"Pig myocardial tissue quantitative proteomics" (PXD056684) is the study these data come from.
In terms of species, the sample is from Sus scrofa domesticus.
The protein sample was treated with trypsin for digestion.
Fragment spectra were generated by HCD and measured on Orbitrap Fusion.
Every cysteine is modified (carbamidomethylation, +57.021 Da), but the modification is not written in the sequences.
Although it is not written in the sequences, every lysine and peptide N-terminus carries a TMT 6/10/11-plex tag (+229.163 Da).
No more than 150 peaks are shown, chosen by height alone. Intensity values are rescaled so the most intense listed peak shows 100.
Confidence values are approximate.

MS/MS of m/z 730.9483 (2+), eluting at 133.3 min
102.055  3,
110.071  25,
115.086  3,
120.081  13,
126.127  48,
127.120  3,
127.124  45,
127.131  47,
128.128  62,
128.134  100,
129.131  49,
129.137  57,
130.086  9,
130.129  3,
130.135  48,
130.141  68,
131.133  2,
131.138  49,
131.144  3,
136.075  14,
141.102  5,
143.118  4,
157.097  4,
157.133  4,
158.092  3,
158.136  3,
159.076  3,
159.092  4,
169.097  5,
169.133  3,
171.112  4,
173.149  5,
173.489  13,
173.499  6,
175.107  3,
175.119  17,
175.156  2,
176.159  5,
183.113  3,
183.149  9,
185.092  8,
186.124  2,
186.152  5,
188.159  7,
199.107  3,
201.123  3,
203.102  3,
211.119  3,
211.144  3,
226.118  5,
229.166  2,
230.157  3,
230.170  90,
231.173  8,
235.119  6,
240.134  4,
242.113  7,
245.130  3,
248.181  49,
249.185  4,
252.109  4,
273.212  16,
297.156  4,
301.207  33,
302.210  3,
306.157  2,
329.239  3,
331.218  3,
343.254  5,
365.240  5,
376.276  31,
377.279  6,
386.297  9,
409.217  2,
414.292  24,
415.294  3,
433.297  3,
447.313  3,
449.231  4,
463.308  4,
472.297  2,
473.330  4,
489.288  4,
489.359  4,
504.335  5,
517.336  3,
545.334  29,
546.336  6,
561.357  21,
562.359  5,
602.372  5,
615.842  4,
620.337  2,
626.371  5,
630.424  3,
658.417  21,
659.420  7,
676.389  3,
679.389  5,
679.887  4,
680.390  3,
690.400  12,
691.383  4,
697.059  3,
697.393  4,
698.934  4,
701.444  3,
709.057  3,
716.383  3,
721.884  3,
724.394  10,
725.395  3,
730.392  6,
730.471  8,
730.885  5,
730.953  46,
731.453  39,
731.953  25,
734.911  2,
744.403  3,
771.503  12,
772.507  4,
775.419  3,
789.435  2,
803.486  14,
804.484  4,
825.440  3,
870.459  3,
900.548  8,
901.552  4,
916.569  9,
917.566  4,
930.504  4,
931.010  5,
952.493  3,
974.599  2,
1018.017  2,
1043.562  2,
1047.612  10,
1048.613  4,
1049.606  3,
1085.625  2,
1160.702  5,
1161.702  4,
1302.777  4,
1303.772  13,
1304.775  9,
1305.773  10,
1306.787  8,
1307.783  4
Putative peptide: AIMLLEGQK
Match confidence: 99%
Elemental formula: C60[13C]8H119N13[15N]2O17S; Monoisotopic mass: 1459.8838 Da; Mass error: -1.2 ppm; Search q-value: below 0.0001; Precursor neutral mass: 1459.882 Da; Residues whose order the peaks leave open: none
Interpreted peaks: 376.276 [y1 +K] | 504.335 [y2 +Q] | 561.357 [y3 +G] | 690.400 [y4 +E] | 803.486 [y5 +L] | 916.569 [y6 +L] | 1047.612 [y7 +M] | 1160.702 [y8 +I] | 301.207 [b1 +A] | 414.292 [b2 +I] | 545.334 [b3 +M] | 658.417 [b4 +L] | 771.503 [b5 +L] | 900.548 [b6 +E] | 1085.625 [b8 +GQ] | 273.212 [a1] | 386.297 [a2] | 517.336 [a3] | 630.424 [a4] | 730.953 [parent^2] | 102.055 [E immonium] | 230.170 [intact tag] | 126.127 [tag reporter] | 127.120 [tag reporter] | 127.124 [tag reporter] | 127.131 [tag reporter] | 128.128 [tag reporter] | 128.134 [tag reporter] | 129.131 [tag reporter] | 129.137 [tag reporter] | 130.129 [tag reporter] | 130.135 [tag reporter] | 130.141 [tag reporter] | 131.133 [tag reporter] | 131.138 [tag reporter] | 131.144 [tag reporter] | 231.173 [intact tag 13C] | 302.210 [b1 13C] | 377.279 [y1 13C] | 415.294 [b2 13C] | 546.336 [b3 13C] | 562.359 [y3 13C] | 659.420 [b4 13C] | 731.453 [parent^2 13C] | 731.953 [parent^2 13C2] | 772.507 [b5 13C] | 804.484 [y5 13C] | 901.552 [b6 13C] | 917.566 [y6 13C] | 1048.613 [y7 13C] | 1161.702 [y8 13C]